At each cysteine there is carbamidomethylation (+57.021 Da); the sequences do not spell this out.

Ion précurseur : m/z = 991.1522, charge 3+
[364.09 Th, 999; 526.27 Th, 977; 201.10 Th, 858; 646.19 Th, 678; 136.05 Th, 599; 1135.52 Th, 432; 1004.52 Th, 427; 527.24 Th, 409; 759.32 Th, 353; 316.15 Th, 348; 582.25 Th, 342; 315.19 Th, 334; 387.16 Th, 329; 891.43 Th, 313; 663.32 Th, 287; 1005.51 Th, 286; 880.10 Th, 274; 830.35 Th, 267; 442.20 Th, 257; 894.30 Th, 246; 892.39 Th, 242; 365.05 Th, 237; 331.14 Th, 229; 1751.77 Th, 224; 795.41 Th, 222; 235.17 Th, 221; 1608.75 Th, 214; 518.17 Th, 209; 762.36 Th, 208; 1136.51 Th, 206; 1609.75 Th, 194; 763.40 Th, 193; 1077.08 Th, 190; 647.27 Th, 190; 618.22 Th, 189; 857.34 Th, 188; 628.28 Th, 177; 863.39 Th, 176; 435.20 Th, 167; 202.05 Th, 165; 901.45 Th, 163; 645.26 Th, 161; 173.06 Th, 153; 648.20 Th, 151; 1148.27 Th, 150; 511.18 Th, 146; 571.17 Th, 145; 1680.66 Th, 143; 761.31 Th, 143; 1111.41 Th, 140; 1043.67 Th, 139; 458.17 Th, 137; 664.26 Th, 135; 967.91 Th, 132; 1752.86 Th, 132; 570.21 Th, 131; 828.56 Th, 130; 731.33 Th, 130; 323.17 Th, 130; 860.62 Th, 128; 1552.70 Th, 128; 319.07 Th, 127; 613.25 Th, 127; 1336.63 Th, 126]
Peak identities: 136.05 -> Imm-Y, 173.06 -> a2, 201.10 -> b2, 315.19 -> y3, 316.15 -> b6²⁺, 364.09 -> b3, 365.05 -> b3+i, 435.20 -> a4, 518.17 -> y14³⁺, 526.27 -> y5, 527.24 -> y5+i, 613.25 -> b6-H2O, 663.32 -> y6, 664.26 -> y6+i, 761.31 -> b16²⁺, 762.36 -> y7 or b7, 891.43 -> y8, 967.91 -> y19²⁺, 1004.52 -> y9, 1005.51 -> y9+i, 1135.52 -> y10, 1136.51 -> y10+i, 1608.75 -> y15, 1609.75 -> y15+i
Proposed peptides:
  AEYVPAMAM(ox)GAIAAGTDSLMIEVHPNPAK (weak)
  AEYVPAM(ox)AMGAIAAGTDSLMIEVHPNPAK (very weak)
These differ only in where the modification sits.
Protein match: 3-deoxy-D-arabinoheptulosonate-7-phosphate synthase (Tery_0171, Q11A11)
Species: Trichodesmium erythraeum

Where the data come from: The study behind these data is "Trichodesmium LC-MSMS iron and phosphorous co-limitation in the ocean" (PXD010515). Sample: Trichodesmium erythraeum IMS101. Conditions of this sample: strain: IMS101. Protease: trypsin. Instrument of acquisition: Orbitrap Fusion. Fragment m/z values are accurate only to about 0.5.